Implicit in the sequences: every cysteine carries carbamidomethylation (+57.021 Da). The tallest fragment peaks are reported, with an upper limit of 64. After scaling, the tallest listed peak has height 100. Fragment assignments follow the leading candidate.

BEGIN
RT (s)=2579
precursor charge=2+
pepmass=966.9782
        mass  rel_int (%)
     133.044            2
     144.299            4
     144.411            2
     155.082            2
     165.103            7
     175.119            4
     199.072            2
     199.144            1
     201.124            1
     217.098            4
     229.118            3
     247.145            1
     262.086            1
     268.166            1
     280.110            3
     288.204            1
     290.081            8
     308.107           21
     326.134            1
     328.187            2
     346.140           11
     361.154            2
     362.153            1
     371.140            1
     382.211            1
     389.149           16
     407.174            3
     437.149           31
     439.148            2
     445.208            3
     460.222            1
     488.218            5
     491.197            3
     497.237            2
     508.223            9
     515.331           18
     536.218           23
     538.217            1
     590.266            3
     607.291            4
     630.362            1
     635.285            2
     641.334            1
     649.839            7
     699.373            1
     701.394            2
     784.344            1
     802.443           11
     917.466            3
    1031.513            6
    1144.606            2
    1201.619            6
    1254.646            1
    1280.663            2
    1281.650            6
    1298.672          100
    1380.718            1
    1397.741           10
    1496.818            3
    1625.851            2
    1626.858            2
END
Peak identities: y1+ +R 175.119; y2+ +L 288.204; y4+ +NL 515.331; y5+ +D 630.362; y6+ +A 701.394; y7+ +T 802.443; y8+ +D 917.466; y9+ +N 1031.513; y10+ +L 1144.606; y11+ +G 1201.619; y12+ +P 1298.672; y12++ 649.839; y13+ +V 1397.741; y13++ 699.373; y14+ +V 1496.818; y15+ +E 1625.851; b2+ +FC 308.107; b3+ +E 437.149; b4+ +V 536.218; b5+ +V 635.285; y12-H2O+ 1280.663; y12-NH3+ 1281.650; y13-NH3+ 1380.718; a2+ 280.110; a4+ 508.223; a5+ 607.291; internal PG 155.082; internal VV 199.144; internal EV-CO 201.124; internal EV 229.118; internal CE-CO 262.086; internal PGL 268.166; internal CE 290.081; internal EVV 328.187; internal CEV-H2O 371.140; internal PGLN 382.211; internal CEV 389.149; internal CEVV 488.218; internal PGLND 497.237; immonium C(cam) 133.044; y15+ 13C 1626.858
Peptide candidates:
- FCEVVPGLNDTADNLLR (99%)
Elemental formula: C83H133N23O28S
Mass error: +0.4 ppm
Share of listed intensity explained: 86%
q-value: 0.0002
Order not shown by the fragments: F1-C2, N14-L15

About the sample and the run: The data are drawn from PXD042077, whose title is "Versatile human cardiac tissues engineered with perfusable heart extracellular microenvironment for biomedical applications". The sample material stems from Sus scrofa domesticus. Experimental condition: material: decellularized heart extracellular matrix hydrogel. Proteins were digested with trypsin. Acquisition: HCD on Q Exactive HF.